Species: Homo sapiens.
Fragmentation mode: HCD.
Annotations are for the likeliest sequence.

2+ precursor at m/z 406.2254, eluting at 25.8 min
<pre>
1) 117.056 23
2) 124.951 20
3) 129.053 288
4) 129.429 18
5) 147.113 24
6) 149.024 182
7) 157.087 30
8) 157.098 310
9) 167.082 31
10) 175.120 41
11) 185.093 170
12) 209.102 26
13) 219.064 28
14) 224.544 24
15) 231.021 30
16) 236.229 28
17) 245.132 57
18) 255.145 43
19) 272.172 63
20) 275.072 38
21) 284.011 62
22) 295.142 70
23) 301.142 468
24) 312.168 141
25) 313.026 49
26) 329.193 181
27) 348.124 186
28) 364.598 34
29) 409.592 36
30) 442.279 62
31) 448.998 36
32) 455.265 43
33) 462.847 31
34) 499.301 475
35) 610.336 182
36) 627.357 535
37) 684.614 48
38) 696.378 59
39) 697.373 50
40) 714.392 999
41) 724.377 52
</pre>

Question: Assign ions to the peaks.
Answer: [(175.120, "y(1)+"), (272.172, "y(2)+"), (329.193, "y(3)+"), (442.279, "y(4)+"), (499.301, "y(5)+"), (627.357, "y(6)+"), (714.392, "y(7)+"), (185.093, "b(2)+"), (255.145, "y(2)-NH3+"), (312.168, "y(3)-NH3+"), (610.336, "y(6)-NH3+"), (696.378, "y(7)-H2O+"), (697.373, "y(7)-NH3+"), (167.082, "b(2)-H2O+"), (295.142, "b(3)-H2O+"), (157.098, "a(2)+")]

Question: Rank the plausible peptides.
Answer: PSQGLGPR (confident, 99%)

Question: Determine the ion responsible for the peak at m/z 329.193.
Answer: At m/z 329.193 the ion is y(3)+, which denotes the last 3 residues (GPR), charge 1+.

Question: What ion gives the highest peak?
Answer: The peak at m/z 714.392 is y(7)+: the last 7 residues (SQGLGPR), charge 1+.

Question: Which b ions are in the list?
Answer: b2.

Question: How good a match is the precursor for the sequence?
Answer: The error is +1.8 ppm, given a calculated m/z of 406.2247.